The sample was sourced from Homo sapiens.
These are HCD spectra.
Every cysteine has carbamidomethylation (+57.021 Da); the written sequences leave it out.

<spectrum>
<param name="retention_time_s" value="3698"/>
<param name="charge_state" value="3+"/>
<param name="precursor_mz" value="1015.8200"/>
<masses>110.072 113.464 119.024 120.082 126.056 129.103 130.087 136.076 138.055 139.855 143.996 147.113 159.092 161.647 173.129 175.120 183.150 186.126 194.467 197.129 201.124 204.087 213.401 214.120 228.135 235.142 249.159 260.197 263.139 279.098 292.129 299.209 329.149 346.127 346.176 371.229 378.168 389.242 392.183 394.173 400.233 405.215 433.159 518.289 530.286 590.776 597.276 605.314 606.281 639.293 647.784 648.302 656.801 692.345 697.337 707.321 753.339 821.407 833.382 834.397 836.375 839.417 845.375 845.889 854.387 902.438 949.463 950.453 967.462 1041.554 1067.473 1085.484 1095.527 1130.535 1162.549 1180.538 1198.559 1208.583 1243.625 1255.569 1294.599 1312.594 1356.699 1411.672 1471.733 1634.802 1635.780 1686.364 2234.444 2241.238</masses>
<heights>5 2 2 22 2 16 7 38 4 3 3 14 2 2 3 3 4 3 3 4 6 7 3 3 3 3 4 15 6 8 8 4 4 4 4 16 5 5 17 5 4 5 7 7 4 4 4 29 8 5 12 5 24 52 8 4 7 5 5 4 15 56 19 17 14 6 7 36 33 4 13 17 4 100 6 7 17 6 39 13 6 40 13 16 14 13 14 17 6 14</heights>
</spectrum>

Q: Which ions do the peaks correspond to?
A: [(147.113, "y1 +K"), (260.197, "y2 +L"), (389.242, "y3 +E"), (518.289, "y4 +E"), (605.314, "y5 +S"), (692.345, "y6 +S"), (839.417, "y7 +F"), (967.462, "y8 +Q"), (1130.535, "y9 +Y"), (1243.625, "y10 +L"), (1356.699, "y11 +L"), (1471.733, "y12 +D"), (1634.802, "y13 +Y"), (753.339, "b6"), (854.387, "b7 +T"), (1085.484, "b10 +SGS"), (1198.559, "b11 +L"), (1255.569, "b12 +G"), (1312.594, "b13 +G"), (656.801, "b13++"), (1411.672, "b14 +V"), (845.375, "b16++ +YD"), (129.103, "y1-H2O"), (130.087, "y1-NH3"), (371.229, "y3-H2O"), (821.407, "y7-H2O"), (949.463, "y8-H2O"), (950.453, "y8-NH3"), (836.375, "b7-H2O"), (1067.473, "b10-H2O"), (1180.538, "b11-H2O"), (590.776, "b11-H2O++"), (1294.599, "b13-H2O"), (647.784, "b13-H2O++"), (697.337, "b14-H2O++"), (1095.527, "b20-NH3++"), (173.129, "int(SL-CO)"), (201.124, "int(SL)"), (214.120, "int(GGV)"), (228.135, "int(LGG)"), (235.142, "int(VY-CO)"), (263.139, "int(VY)"), (279.098, "int(YD)"), (292.129, "int(YQ)"), (346.127, "int(SEE)"), (378.168, "int(VYD)"), (392.183, "int(YDL)"), (405.215, "int(LYQ)"), (433.159, "int(SSEE)"), (110.072, "imm(H)"), (120.082, "imm(F)"), (136.076, "imm(Y)")]

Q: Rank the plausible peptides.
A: FGTHYFTSGSLGGVYDLLYQFSSEELK
Match probability: 0.99

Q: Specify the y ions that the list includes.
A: y1, y2, y3, y4, y5, y6, y7, y8, y9, y10, y11, y12 and y13.

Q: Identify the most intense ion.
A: The ion y9 gives the peak at m/z 1130.535; it corresponds to the last 9 residues (YQFSSEELK), charge 1+.